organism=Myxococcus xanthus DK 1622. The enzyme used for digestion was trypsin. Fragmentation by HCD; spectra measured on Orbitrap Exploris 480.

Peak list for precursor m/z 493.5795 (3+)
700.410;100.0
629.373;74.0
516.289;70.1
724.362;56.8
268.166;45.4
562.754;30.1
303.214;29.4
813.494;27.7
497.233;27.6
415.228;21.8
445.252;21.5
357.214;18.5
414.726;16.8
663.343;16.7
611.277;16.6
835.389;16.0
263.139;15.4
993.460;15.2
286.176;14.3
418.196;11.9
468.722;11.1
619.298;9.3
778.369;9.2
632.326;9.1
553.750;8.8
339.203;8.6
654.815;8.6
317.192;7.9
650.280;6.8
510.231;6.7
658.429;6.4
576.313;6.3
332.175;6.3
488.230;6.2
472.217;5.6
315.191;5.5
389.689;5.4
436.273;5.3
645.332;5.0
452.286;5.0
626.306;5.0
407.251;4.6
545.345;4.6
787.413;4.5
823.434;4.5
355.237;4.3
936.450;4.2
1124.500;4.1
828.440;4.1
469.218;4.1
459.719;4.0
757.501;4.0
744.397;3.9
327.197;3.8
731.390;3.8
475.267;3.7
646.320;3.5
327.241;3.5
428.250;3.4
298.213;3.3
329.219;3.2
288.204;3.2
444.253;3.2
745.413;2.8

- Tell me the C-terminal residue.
  It is arginine (R).

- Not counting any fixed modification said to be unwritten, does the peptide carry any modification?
  Yes, it carries deamidation on N9.

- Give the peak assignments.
  y2 +KR at 303.214 | y4 +GD at 475.267 | y5 +T at 576.313 | y6 +S at 663.343 | y6 2+ at 332.175 | y7 +N[+0.9840] at 778.369 | y7 2+ at 389.689 | y8 +G at 835.389 | y8 2+ at 418.196 | y9 +T at 936.450 | y9 2+ at 468.722 | y10 +G at 993.460 | y10 2+ at 497.233 | y11 +M at 1124.500 | y11 2+ at 562.754 | y12 2+ +L at 619.298 | y13 2+ +A at 654.815 | b4 at 355.237 | y6-H2O at 645.332 | y6-NH3 at 646.320 | y9-H2O 2+ at 459.719 | y10-H2O 2+ at 488.230 | y11-H2O 2+ at 553.750 | a4 at 327.241 | int(IAL) at 298.213

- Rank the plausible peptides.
  GIALMGTGN[+0.9840]STGDKR (99%)

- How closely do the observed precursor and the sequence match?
  Calculated m/z 493.5804 implies an error of -1.9 ppm.

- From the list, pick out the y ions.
  y2, y4, y5, y6, y7, y8, y9, y10, y11, y12 and y13.

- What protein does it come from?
  Cell division protein FtsZ (ftsZ, Q1D0T7), residues 221 to 235.

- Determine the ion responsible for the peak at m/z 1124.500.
  That peak, m/z 1124.500, is y11: the last 11 residues (MGTGNSTGDKR), charge 1+.